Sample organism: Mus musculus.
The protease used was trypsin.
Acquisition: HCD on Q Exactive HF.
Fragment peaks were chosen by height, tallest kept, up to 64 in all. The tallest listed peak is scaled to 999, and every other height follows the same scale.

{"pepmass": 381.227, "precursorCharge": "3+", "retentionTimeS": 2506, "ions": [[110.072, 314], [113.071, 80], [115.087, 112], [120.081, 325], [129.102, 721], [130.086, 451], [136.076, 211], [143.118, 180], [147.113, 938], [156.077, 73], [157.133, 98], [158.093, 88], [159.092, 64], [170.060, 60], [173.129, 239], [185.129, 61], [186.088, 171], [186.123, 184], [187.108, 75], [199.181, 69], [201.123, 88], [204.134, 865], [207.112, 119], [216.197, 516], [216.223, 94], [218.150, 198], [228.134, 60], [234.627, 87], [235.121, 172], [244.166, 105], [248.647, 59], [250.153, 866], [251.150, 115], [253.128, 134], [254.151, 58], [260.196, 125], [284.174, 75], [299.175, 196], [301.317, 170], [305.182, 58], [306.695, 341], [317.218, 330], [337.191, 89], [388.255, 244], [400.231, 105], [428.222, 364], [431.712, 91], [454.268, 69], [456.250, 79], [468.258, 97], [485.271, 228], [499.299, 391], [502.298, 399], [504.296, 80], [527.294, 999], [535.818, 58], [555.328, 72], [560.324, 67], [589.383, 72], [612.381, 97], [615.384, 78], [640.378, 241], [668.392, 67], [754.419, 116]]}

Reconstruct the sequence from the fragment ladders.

The uncharged mass of the precursor at m/z 381.227 (3+) is 1140.659 Da.

y series read C-terminus first; origin at water plus a proton (19.018):
y1 147.113: +128.095 = K
y2 204.134: +57.021 = G
y3 317.218: +113.084 = L/I
y4 388.255: +71.037 = A
y5 502.298: +114.043 = N
y6 615.384: +113.086 = L/I
The whole peptide (MH+) lies 526.28 above the last y ion, matching a gap (residues unknown)

b series read N-terminus first; origin at a proton (1.007):
b ion 428.222: +427.215 = a gap (residues unknown)
b ion 527.294: +99.072 = V
b ion 640.378: +113.084 = L/I
b ion 754.419: +114.041 = N

Together the steps give {427.215}VLNALGK, with each open stretch written as its mass. Read L as L or I.

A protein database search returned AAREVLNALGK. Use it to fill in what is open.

427.215: AARE, 427.218 by calculation
Whole peptide: calculated 1140.662 Da, measured 1140.659.

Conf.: 0.99
Fragment assignments:
115.087	a2
129.102	y1-H2O
130.086	y1-NH3
147.113	y1
157.133	int(AL-CO)
158.093	int(NA-CO)
185.129	int(AL)
186.088	int(NA)
186.123	y2-H2O
187.108	y2-NH3
204.134	y2
228.134	int(LN)
317.218	y3
388.255	y4
400.231	a4
428.222	b4
485.271	y5-NH3
499.299	a5
502.298	y5
527.294	b5
535.818	y10++
612.381	a6
615.384	y6
640.378	b6
754.419	b7